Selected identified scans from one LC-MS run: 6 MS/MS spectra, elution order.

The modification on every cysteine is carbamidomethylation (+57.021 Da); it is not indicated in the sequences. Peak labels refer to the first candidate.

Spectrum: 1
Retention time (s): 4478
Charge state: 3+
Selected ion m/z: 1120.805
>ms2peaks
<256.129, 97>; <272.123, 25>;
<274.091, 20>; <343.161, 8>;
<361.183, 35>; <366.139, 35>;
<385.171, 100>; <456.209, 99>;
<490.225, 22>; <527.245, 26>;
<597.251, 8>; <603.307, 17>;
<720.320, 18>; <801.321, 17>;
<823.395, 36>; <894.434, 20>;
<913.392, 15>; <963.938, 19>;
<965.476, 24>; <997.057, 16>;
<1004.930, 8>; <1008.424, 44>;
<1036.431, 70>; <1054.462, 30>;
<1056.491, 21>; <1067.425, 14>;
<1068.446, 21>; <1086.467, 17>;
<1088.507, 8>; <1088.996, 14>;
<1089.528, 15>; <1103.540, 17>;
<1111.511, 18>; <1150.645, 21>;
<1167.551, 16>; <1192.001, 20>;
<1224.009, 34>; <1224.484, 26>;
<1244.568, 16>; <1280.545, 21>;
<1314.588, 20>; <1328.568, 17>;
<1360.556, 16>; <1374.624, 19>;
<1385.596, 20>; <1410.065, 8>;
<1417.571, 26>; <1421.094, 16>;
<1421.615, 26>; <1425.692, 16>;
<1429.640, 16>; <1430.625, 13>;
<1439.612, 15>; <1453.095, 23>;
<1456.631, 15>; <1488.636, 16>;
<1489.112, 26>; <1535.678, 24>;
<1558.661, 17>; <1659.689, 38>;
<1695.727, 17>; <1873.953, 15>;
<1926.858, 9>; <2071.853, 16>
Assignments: b3 = 256.129, internal AAE = 272.123, internal AAEA = 343.161, b4 = 385.171, b5 = 456.209, b6 = 527.245, y5 = 597.251, y13^2 = 720.320, b8 = 801.321, y9 = 1008.424, y19^2 = 1036.431, y22-CH4SO^2 = 1192.001, y22^2 = 1224.009, y23^2 = 1280.545, y24-CH4SO^2 = 1328.568, y24^2 = 1360.556, y25^2 = 1417.571, y26-CH4SO^2 = 1421.094, y13-H2O = 1421.615, y13 = 1439.612, y26^2 = 1453.095, y27^2 = 1488.636, y19 = 2071.853
Peptide: (ac)-AAAEAANCIM(ox)EVSCGQAESSEKPNAEDM(ox)TSK (confidence 90%)
Bond coverage: 11 of 30

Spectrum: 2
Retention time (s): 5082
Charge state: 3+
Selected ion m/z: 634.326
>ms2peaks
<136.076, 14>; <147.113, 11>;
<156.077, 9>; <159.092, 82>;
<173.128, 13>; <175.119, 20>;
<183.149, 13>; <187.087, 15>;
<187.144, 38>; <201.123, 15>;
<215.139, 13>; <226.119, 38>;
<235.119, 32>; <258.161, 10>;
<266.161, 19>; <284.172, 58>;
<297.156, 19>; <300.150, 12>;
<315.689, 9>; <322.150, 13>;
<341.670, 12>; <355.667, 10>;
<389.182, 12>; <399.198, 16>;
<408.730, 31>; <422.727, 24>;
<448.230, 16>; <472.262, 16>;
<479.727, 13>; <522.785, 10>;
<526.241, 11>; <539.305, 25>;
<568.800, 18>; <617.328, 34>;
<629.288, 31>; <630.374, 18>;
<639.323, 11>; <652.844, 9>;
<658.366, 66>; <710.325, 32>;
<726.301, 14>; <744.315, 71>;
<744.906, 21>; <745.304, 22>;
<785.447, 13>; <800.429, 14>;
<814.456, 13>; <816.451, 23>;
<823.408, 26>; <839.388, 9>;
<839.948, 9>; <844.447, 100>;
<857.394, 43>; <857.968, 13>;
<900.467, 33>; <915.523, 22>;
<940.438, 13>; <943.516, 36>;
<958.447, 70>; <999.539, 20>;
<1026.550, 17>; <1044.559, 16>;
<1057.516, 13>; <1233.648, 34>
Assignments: y1 = 147.113, immonium W = 159.092, internal VT-CO = 173.128, internal TL-CO = 187.144, internal VT = 201.123, internal TL = 215.139, y2-H2O = 266.161, y2 = 284.172, y3 = 399.198, b7^2 = 422.727, b4 = 448.230, b8^2 = 472.262, y8^2 = 479.727, b9^2 = 522.785, y5 = 629.288, a6 = 630.374, b6 = 658.366, y6-H2O = 726.301, y6 = 744.315, a7 = 816.451, y7-H2O = 839.388, b7 = 844.447, y7 = 857.394, a8 = 915.523, y8-H2O = 940.438, b8 = 943.516, y8 = 958.447, b9-H2O = 1026.550, b9 = 1044.559, y9 = 1057.516
Peptide: GSFRPIWVTLDTEDHK (confidence 99%)
Bond coverage: 10 of 15
Another precursor seems to contribute: SPHPYQLPQALAPHVDFVGGLHR (4+), giving y1 = 175.119, b3 = 322.150, y5 = 539.305, b6 = 710.325, y7 = 785.447, b7 = 823.408, y8 = 900.467, y9 = 999.539, y11 = 1233.648

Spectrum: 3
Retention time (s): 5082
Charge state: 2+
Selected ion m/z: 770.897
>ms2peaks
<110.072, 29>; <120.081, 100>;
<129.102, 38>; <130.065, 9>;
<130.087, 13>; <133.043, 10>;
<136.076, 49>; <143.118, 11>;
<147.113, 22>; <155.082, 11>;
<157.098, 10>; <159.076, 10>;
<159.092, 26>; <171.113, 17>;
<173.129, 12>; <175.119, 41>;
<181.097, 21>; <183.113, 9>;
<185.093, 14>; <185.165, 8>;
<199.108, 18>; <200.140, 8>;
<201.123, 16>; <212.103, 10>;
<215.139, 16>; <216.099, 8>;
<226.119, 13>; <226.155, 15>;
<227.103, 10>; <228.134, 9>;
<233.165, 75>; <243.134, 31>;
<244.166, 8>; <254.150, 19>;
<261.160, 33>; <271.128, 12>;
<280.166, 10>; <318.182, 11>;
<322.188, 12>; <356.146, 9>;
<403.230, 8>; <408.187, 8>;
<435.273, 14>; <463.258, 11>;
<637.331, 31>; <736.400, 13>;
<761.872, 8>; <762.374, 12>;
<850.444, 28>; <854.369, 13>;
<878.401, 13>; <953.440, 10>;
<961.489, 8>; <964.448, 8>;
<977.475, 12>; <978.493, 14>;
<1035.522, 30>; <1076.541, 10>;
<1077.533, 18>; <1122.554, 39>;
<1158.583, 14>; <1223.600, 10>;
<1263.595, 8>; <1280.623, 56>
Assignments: immonium F = 120.081, internal LG-CO = 143.118, internal GT = 159.076, internal LG = 171.113, y1 = 175.119, a2 = 233.165, b2 = 261.160, b3 = 318.182, y2 = 322.188, y3 = 435.273, y5 = 637.331, y6 = 736.400, precursor-NH3^2 = 762.374, y7 = 850.444, y8 = 978.493, y9 = 1035.522, y10 = 1122.554, y11 = 1223.600, y12-NH3 = 1263.595, y12 = 1280.623
Peptide: FLGTSGQNVSDIFR (confidence 99%)
Bond coverage: 11 of 13

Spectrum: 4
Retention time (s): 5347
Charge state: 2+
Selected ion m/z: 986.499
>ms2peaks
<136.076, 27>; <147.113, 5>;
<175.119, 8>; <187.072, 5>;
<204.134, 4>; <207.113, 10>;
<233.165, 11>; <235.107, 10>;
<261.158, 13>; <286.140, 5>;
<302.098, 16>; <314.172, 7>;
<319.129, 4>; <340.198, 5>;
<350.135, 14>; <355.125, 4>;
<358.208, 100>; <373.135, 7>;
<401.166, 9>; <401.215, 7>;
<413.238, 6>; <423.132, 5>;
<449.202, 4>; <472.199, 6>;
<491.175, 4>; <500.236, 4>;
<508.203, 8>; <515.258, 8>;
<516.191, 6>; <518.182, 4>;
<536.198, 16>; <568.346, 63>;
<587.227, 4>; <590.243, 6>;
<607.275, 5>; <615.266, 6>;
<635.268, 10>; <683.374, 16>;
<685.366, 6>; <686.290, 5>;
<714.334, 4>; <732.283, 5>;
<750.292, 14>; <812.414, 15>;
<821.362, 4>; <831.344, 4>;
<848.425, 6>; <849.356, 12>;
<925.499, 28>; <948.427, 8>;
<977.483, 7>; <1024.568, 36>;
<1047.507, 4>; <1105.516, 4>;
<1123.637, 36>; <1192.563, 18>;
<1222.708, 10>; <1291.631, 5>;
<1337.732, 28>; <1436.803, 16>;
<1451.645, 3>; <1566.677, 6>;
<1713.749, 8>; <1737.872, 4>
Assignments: immonium Y = 136.076, y1 = 147.113, internal AD = 187.072, y2 = 204.134, a2 = 207.113, b2 = 235.107, y3 = 261.158, internal GEV = 286.140, internal DGE = 302.098, internal VDV = 314.172, y4-H2O = 340.198, b3 = 350.135, y4 = 358.208, internal ADGE = 373.135, internal DGEV = 401.166, internal VDVV = 413.238, a5 = 508.203, b5-H2O = 518.182, b5 = 536.198, y6 = 568.346, a6 = 607.275, b6 = 635.268, y7 = 683.374, b7-H2O = 732.283, b7 = 750.292, y8 = 812.414, a8 = 821.362, b8-H2O = 831.344, b8 = 849.356, y9 = 925.499, b9 = 948.427, precursor-H2O^2 = 977.483, y10 = 1024.568, b10 = 1047.507, y11 = 1123.637, y12 = 1222.708, y13 = 1337.732, y14 = 1436.803, y17 = 1737.872
Peptide: YADGEVDVVVLEDPLPGGK (confidence 99%)
Bond coverage: 15 of 18

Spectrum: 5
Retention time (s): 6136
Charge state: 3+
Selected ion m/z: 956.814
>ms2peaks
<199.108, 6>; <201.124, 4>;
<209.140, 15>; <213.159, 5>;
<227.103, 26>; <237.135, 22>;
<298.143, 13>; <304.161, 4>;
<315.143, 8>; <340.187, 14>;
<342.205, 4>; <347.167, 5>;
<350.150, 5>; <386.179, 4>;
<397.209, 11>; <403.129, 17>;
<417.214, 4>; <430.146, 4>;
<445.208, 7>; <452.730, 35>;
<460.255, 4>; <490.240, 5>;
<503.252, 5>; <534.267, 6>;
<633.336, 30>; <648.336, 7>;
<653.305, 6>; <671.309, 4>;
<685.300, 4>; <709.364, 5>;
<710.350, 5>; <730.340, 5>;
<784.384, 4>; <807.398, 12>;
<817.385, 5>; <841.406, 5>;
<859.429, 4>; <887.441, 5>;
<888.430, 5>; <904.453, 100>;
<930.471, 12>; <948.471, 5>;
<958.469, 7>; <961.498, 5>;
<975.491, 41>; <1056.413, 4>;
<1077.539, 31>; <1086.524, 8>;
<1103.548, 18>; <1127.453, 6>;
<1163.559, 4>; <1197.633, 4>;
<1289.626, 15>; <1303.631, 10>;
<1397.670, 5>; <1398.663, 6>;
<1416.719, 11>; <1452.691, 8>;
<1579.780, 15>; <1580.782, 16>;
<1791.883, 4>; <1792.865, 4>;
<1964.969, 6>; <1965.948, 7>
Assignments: internal PE-CO = 199.108, a2 = 209.140, internal PE = 227.103, b2 = 237.135, internal WQ = 315.143, internal PEL = 340.187, y3 = 347.167, internal YW = 350.150, internal VPEA = 397.209, internal PEAF = 445.208, y8^2 = 452.730, y4 = 460.255, internal PELY = 503.252, b5 = 534.267, b6 = 633.336, internal PEAFPE = 671.309, y6 = 710.350, y7 = 807.398, internal PELYWQ = 817.385, b8 = 859.429, y8 = 904.453, b9 = 930.471, y9-NH3 = 958.469, y9 = 975.491, b10 = 1077.539, y10-NH3 = 1086.524, y10 = 1103.548, y11 = 1289.626, b12 = 1303.631, b13 = 1416.719, y12 = 1452.691, b14 = 1579.780, b14 iso1 = 1580.782, y15 = 1791.883, b17 = 1964.969
Peptide: HVPEAVPEAFPELYWQAPPSYLGDR (confidence 99%)
Bond coverage: 16 of 24

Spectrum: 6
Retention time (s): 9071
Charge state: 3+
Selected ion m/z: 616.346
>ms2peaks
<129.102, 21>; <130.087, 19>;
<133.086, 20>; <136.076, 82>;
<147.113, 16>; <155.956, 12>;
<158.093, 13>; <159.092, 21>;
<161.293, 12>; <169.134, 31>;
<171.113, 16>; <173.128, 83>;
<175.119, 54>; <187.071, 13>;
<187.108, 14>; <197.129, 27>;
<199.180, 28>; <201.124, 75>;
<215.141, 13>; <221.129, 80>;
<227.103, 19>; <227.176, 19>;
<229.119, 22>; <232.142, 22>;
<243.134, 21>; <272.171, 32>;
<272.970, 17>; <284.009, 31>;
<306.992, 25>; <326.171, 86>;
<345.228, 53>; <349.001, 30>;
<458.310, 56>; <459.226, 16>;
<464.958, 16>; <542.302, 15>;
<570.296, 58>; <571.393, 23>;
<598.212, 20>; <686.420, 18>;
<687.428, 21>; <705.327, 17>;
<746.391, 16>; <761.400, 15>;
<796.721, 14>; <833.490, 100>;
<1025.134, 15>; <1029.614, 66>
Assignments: y1-NH3 = 158.093, y1 = 175.119, a2 = 221.129, y2 = 232.142, internal PEV = 326.171, y3 = 345.228, y4 = 458.310, internal PVFD = 459.226, internal PEVMI = 570.296, y5 = 571.393, y6 = 686.420, b6 = 705.327, y7 = 833.490, y9 = 1029.614
Peptide: TFPEVMIPVFDILLGR (confidence 99%)
Bond coverage: 9 of 15

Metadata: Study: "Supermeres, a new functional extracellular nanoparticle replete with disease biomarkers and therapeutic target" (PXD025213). Source species: Homo sapiens. The sample was digested using trypsin. Precursors were fragmented using HCD; instrument: Q Exactive Plus.